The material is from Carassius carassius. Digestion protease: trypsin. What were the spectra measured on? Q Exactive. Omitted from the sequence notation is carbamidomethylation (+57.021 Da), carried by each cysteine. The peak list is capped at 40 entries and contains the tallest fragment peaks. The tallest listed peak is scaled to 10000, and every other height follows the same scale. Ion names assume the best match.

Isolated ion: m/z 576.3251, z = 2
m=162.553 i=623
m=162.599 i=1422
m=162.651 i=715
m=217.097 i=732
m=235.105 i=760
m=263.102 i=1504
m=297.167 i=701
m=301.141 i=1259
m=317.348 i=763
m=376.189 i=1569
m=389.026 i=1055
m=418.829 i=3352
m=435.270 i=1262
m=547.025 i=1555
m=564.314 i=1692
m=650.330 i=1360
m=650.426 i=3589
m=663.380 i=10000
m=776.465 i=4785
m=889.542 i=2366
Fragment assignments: 435.270 [y3 +LFR], 564.314 [y4 +E], 663.380 [y5 +V], 776.465 [y6 +L], 889.542 [y7 +L], 263.102 [b2 +FD], 376.189 [b3 +L], 235.105 [a2]
Rank 1: FDLLVELFR
Confidence: 0.99
PTMs: none; Elemental formula: C56H86N12O14; Calculated mass: 1150.6386 Da; Mass error: -2.6 ppm; Share of listed intensity explained: 58%; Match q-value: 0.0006; Stretches of unproven order: F1-D2, L7-R9